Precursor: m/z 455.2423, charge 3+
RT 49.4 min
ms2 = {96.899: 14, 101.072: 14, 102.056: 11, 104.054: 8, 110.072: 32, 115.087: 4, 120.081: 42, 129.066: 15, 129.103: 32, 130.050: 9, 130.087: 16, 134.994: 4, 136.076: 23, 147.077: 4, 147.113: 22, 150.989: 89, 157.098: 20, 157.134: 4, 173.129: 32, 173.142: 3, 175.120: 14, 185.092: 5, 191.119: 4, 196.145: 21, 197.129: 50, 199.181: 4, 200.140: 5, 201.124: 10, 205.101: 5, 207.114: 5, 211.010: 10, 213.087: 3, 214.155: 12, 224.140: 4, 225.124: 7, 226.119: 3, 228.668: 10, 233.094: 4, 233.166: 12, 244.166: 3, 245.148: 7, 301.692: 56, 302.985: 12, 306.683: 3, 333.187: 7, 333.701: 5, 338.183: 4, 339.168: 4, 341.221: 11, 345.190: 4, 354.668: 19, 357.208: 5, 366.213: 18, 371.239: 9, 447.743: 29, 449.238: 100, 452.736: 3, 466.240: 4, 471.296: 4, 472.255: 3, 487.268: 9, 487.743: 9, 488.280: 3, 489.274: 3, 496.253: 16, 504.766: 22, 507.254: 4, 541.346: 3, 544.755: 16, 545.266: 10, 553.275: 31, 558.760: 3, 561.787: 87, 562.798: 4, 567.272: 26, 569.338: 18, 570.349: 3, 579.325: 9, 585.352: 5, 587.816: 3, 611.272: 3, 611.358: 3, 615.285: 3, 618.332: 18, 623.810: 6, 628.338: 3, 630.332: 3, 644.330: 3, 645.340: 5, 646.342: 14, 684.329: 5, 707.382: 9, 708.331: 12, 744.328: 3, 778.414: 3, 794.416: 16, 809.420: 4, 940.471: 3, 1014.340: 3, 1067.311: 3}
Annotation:
- 101.072: a1
- 102.056: imm(E)
- 136.076: imm(Y)
- 175.120: y1
- 214.155: a2
- 224.140: b2-H2O
- 225.124: b2-NH3
- 245.148: y4++
- 301.692: y5++
- 333.187: y3
- 338.183: b3-H2O
- 339.168: b3-NH3
- 357.208: y6-H2O++
- 366.213: y6++
- 371.239: int(IRT)
- 447.743: y7++
- 449.238: p-H2O+++
- 496.253: y8-NH3++
- 504.766: y8++
- 553.275: y9-NH3++
- 561.787: y9++
- 585.352: y5-NH3
- 615.285: b5-H2O
- 618.332: y10++
- 744.328: b6-H2O
Top hit: QLNNYEIRTGR
Conf.: 0.99
Elemental formula: C57H94N20O19 | Precursor error: +3.4 ppm | Protein: APOBEC1 complementation factor (A1cf, Q5YD48) | Species: Mus musculus | Order not fixed by the main ion series: T9-G10

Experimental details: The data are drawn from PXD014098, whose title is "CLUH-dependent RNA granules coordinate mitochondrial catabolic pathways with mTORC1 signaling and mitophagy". Taxon: Mus musculus. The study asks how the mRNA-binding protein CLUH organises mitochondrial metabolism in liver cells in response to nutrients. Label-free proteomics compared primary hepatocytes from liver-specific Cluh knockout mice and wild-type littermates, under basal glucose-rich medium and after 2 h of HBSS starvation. The sample: material: primary hepatocytes; genotype: liver-specific Cluh knockout. The sample was digested using trypsin. Instrument = Q Exactive; fragmentation = HCD.